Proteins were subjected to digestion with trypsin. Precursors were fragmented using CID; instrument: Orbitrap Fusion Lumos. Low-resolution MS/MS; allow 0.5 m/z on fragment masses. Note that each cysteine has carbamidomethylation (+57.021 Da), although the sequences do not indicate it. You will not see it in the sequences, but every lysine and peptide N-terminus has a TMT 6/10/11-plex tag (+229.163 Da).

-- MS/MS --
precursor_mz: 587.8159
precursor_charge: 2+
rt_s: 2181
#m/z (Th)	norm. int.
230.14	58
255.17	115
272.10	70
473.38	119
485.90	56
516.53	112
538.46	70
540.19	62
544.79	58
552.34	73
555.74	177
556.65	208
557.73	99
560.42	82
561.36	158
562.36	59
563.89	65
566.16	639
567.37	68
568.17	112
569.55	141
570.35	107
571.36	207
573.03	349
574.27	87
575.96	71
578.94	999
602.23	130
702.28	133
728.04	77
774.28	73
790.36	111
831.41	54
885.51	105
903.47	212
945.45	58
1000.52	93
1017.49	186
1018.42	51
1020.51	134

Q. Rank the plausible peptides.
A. NEESTIPR 0.99

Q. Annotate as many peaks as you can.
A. y2-NH3 255.17, y2 272.10, b2 473.38, precursor-H2O++ 578.94, b3 602.23, y6 702.28, b5 790.36, y7 831.41, b6-H2O 885.51, b6 903.47, b7 1000.52

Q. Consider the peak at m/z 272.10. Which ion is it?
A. The m/z 272.10 peak is y2, meaning the last 2 residues (PR), charge 1+.